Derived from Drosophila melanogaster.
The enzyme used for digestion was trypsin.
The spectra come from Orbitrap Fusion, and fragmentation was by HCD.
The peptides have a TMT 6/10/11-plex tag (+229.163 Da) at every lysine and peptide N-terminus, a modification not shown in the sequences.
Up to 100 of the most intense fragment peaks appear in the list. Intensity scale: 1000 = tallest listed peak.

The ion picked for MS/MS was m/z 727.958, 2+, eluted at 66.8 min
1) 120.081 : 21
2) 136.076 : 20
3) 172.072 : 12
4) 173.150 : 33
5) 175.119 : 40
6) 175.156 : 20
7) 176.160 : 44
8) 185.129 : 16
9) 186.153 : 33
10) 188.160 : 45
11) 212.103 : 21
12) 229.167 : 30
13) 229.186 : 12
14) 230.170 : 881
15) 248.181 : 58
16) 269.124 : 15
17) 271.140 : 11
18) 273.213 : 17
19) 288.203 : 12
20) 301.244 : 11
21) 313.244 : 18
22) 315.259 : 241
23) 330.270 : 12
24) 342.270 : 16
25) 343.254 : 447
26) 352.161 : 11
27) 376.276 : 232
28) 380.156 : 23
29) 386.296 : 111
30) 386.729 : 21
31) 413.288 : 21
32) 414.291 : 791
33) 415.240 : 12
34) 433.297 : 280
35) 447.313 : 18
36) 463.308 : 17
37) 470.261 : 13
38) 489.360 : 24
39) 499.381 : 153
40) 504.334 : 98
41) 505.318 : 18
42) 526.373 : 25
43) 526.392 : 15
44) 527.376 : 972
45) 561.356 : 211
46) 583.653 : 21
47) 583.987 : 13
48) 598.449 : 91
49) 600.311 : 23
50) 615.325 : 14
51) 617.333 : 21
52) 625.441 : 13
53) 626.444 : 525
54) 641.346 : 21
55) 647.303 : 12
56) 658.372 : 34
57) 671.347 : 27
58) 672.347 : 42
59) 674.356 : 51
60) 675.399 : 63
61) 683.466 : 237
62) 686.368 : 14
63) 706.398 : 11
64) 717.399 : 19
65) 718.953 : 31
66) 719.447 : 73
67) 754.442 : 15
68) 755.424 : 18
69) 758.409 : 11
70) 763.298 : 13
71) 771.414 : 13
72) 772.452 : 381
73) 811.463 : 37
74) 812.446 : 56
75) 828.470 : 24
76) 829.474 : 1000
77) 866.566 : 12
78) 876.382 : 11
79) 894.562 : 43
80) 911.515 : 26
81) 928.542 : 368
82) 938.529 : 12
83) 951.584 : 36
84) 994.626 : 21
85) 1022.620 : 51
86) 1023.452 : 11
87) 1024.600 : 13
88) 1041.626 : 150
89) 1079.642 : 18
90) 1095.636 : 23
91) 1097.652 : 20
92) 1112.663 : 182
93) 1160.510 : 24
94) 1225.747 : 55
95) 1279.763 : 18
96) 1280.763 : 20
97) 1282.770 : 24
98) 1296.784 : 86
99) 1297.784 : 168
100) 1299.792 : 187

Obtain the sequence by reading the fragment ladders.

At charge 2+, a precursor m/z of 727.958 gives a neutral mass of 1453.901 Da.

For the y series, read from the C-terminus and start from water plus a proton (19.018):
y1 376.276: +357.258 = K(+229.16)
y2 433.297: +57.021 = G
y3 504.334: +71.037 = A
y4 561.356: +57.022 = G
y5 675.399: +114.043 = N
y6 772.452: +97.053 = P
y7 829.474: +57.022 = G
y8 928.542: +99.068 = V
y9 1041.626: +113.084 = L/I
y10 1112.663: +71.037 = A
Step from the last y ion to MH+: 342.25 = L/I with the terminal +229.16

Beginning at a proton (1.007), read the b ions from the N-terminus:
b1 343.254: +342.247 = L/I with the terminal +229.16
b2 414.291: +71.037 = A
b3 527.376: +113.085 = L/I
b4 626.444: +99.068 = V
b5 683.466: +57.022 = G
b7 894.562: +211.096 = a gap (could be N + P, in either order)
b8 951.584: +57.022 = G
b9 1022.620: +71.036 = A
b10 1079.642: +57.022 = G
Remaining mass between the last b ion and MH+ - H2O: 357.26 = K(+229.16)

The match is the peptide LALVGPNGAGK. Its calculated mass is 1453.902 Da. The ladders do not distinguish L from I.

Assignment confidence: 99%
Peak annotations: 376.276 (y1+), 433.297 (y2+), 504.334 (y3+), 561.356 (y4+), 675.399 (y5+), 772.452 (y6+), 386.729 (y6++), 829.474 (y7+), 415.240 (y7++), 928.542 (y8+), 1041.626 (y9+), 1112.663 (y10+), 343.254 (b1+), 414.291 (b2+), 527.376 (b3+), 626.444 (b4+), 683.466 (b5+), 894.562 (b7+), 951.584 (b8+), 1022.620 (b9+), 1079.642 (b10+), 658.372 (y5-NH3+), 755.424 (y6-NH3+), 812.446 (y7-NH3+), 911.515 (y8-NH3+), 1024.600 (y9-NH3+), 1095.636 (y10-NH3+), 315.259 (a1+), 386.296 (a2+), 499.381 (a3+), 598.449 (a4+), 866.566 (a7+), 994.626 (a9+), 718.953 (p-H2O++), 719.447 (p-NH3++), 172.072 (internal-NG), 185.129 (internal-AL), 212.103 (internal-PN), 269.124 (internal-GPN), 230.170 (intact tag)